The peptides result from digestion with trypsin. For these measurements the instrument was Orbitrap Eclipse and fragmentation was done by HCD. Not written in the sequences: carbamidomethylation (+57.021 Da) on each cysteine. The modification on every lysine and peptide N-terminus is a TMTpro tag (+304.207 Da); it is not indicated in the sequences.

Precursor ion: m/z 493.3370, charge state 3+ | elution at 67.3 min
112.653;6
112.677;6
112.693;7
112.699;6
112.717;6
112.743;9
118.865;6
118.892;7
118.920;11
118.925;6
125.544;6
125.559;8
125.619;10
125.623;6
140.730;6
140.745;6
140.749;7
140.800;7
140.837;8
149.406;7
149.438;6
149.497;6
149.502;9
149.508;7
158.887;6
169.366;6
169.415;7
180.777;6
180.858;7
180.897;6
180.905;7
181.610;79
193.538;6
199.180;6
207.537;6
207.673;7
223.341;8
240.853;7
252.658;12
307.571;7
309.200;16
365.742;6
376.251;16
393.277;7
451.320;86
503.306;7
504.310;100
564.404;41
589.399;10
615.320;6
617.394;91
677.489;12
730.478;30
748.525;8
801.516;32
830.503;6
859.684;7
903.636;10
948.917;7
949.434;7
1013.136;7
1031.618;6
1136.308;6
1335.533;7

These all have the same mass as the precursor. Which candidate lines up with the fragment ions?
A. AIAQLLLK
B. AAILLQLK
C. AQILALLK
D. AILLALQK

Choice C, AQILALLK. The number of matched b and y ions is 5 for A, 3 for B, 9 for C and 2 for D.

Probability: 99%
Annotation: y1 451.320, y2 564.404, y3 677.489, y4 748.525, b1 376.251, b2 504.310, b3 617.394, b4 730.478, b5 801.516, a3 589.399